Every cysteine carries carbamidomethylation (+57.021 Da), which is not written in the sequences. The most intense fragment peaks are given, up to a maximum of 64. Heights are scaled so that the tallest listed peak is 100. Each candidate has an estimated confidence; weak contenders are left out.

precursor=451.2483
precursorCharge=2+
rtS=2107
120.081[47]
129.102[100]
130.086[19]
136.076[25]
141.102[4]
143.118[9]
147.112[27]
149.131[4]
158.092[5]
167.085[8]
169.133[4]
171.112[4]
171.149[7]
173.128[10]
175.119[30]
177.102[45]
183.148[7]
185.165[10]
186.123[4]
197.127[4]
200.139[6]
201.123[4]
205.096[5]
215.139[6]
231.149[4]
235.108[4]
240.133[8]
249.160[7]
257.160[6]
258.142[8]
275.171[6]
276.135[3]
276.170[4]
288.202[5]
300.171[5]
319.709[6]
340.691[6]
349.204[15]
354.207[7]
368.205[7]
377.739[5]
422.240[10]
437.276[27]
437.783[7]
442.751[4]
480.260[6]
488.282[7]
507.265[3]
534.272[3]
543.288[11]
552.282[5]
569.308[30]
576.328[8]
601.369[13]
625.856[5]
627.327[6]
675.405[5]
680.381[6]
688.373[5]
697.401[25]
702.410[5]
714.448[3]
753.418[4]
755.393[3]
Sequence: GFKFFQK
Assignment confidence: 99%
PTMs: none
Formula: C46H64N10O9
Theoretical neutral mass: 900.4858 Da
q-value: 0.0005
Neutral mass: 900.482 Da
Ion assignments:
120.081 → imm F
129.102 → y1-H2O
130.086 → y1-NH3
147.112 → y1
177.102 → a2
205.096 → b2
257.160 → y2-H2O
258.142 → y2-NH3
275.171 → y2
340.691 → y5-NH3++
349.204 → y5++
422.240 → y3
480.260 → b4
552.282 → y4-NH3
569.308 → y4
627.327 → b5
680.381 → y5-NH3
697.401 → y5
755.393 → b6

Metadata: The sample material stems from Homo sapiens. Click to biotin-azide, streptavidin enrichment, on-bead trypsin digestion, TMT10 labeling, high-pH fractionation, nanoLC on Orbitrap Fusion Lumos with MS3 quantification. Protease: trypsin. Instrument: Orbitrap Fusion Lumos; fragmentation: HCD.